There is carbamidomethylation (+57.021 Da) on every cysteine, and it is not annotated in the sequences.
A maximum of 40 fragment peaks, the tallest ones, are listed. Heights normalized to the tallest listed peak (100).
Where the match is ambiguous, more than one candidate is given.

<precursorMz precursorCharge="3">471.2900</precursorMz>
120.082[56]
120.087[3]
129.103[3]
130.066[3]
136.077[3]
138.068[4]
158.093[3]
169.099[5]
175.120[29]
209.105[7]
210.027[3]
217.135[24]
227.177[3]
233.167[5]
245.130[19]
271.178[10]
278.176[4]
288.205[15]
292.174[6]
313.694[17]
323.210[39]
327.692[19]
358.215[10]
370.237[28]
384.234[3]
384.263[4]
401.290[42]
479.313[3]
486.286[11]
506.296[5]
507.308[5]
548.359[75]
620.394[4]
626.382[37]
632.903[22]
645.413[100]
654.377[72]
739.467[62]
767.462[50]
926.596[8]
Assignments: {"y1 +R": 175.120, "y2 +L": 288.205, "y3 +I": 401.290, "y4 +F": 548.359, "y5 +P": 645.413, "y5(2+)": 323.210, "y8 +PAL": 926.596, "y11(2+) +LS[Dehydrated]R": 632.903, "b4": 486.286, "b5(2+) +P": 292.174, "b6 +A": 654.377, "b6(2+)": 327.692, "b7 +L": 767.462, "b7(2+)": 384.234, "b9(2+) +PF": 506.296, "y1-NH3": 158.093, "y2-NH3": 271.178, "y3-NH3": 384.263, "a2": 233.167, "a6": 626.382, "a7": 739.467, "int PA": 169.099, "int PF-CO": 217.135, "int IL": 227.177, "int PF": 245.130, "int LPF": 358.215, "immonium F": 120.082}
Best hit: FLS[Dehydrated]RPALPFILR
Confidence: very likely, 85%
Alternative assignments: other (long shot, 15%)
Modified residues: dehydration on S3
Intensity explained: 89%
Backbone bonds with an ion: 9 of 11
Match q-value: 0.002
Neutral mass: 1410.848 Da
Residues whose order the peaks leave open: L2-R4

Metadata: The digest was prepared with trypsin. Instrument: Orbitrap Exploris 480 (fragmentation by HCD).